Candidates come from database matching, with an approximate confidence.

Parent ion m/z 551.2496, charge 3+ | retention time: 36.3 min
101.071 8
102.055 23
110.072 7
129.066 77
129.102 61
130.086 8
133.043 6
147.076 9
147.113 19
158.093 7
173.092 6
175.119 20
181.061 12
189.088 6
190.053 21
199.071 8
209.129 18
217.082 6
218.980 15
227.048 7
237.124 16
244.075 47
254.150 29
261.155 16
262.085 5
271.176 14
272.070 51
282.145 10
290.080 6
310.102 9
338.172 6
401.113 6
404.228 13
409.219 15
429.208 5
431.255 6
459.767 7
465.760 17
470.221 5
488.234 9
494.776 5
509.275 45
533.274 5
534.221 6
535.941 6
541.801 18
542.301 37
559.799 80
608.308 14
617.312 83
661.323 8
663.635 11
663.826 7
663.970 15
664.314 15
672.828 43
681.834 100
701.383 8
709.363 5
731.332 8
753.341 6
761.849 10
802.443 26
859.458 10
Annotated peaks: 101.071 (immonium Q), 102.055 (a_1), 133.043 (immonium C(cam)), 158.093 (y_1-NH3), 175.119 (y_1), 189.088 (int(TS)), 199.071 (int(DT-H2O)), 217.082 (int(DT)), 262.085 (a_2), 272.070 (b_2-H2O), 290.080 (b_2), 401.113 (b_3-H2O), 404.228 (y_3), 409.219 (y_6^2), 465.760 (y_7^2), 509.275 (y_8^2), 559.799 (y_9^2), 608.308 (y_10-H2O^2), 617.312 (y_10^2), 661.323 (y_5), 672.828 (y_11-H2O^2), 681.834 (y_11^2), 753.341 (y_12-NH3^2), 761.849 (y_12^2)
Potential peptides:
  EC(cam)EDTSLRQETQR - 99%
Chemical formula: C63H106N22O28S | Theoretical neutral mass: 1650.7268 Da | Mass error: +0.1 ppm | Explained intensity: 48% | Bond coverage: 10 of 12 | Source protein: R3H domain-containing protein 2 (R3HDM2, Q9Y2K5) | Position in protein: 44-56 | Organism: Homo sapiens | Neutral mass: 1650.727 Da | Stretches of unproven order: Q9-E10, T11-Q12

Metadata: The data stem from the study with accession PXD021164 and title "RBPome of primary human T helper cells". Organism of origin: Homo sapiens. The study maps RNA-binding proteins (the RBPome) of primary T helper cells by UV crosslinking followed by oligo-dT RNA interactome capture and orthogonal organic phase separation. This human RNA interactome capture subset compares UV-crosslinked with non-crosslinked CD4+ T cell blasts cultured under TH0 conditions from separate donors, plus one induced regulatory T cell sample. Experimental condition: material: CD4+ T helper cells (TH0 culture); treatment: UV crosslinking; extract: oligo-dT RNA interactome capture eluate, RNase treated. Peptides were generated by digestion with trypsin. MS instrument: Q Exactive HF | fragmentation: HCD.